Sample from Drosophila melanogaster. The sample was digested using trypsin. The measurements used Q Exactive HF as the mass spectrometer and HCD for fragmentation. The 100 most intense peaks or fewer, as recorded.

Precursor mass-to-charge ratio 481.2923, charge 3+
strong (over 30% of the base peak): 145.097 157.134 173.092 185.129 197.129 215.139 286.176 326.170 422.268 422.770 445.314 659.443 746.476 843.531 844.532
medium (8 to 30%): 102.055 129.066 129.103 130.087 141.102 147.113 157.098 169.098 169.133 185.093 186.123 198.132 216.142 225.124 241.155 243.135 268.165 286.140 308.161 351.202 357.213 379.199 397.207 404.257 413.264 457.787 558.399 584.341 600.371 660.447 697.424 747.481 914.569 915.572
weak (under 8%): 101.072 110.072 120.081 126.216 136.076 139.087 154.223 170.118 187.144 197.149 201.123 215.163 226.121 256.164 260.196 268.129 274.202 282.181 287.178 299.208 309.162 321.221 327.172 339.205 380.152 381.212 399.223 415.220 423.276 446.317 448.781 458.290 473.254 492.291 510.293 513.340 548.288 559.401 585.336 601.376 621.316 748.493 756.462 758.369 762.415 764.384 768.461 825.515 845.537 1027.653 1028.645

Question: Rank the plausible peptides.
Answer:
  EITALAPSTIK[Carbamidomethyl]IK, probability 90%

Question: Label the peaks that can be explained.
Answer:
a1	102.055
y1-18	129.103
y1-17	130.087
internal-AP-28	141.102
internal-TA-28	145.097
y1	147.113
internal-PS-28	157.098
internal-AL-28	157.134
internal-AP	169.098
internal-TA	173.092
internal-PS	185.093
internal-AL	185.129
a2	215.139
a2 M+1	216.142
b2-18	225.124
b2	243.135
internal-ALA	256.164
y2	260.196
internal-PST-18	268.129
internal-ITA-18	268.165
internal-LAP	282.181
internal-PST	286.140
internal-ITA	286.176
internal-ITA M+1	287.178
internal-IK[Carbamidomethyl]	299.208
y5-18^2+	321.221
b3-18	326.170
b3-18 M+1	327.172
internal-TALA	357.213
b4-18	397.207
internal-PSTI	399.223
y7-18^2+	413.264
b4	415.220
y7^2+	422.268
y7^2+ M+1	422.770
y3	445.314
y3 M+1	446.317
y8-18^2+	448.781
y8^2+	457.787
y8^2+ M+1	458.290
b5-18	510.293
internal-TIK[Carbamidomethyl]I	513.340
y4	558.399
y4 M+1	559.401
internal-PSTIK[Carbamidomethyl]	584.341
y11^2+	600.371
y5	659.443
y5 M+1	660.447
internal-PSTIK[Carbamidomethyl]I	697.424
y6	746.476
y6 M+1	747.481
y7-18	825.515
y7	843.531
y7 M+1	844.532
y7 M+2	845.537
y8	914.569
y8 M+1	915.572
y9	1027.653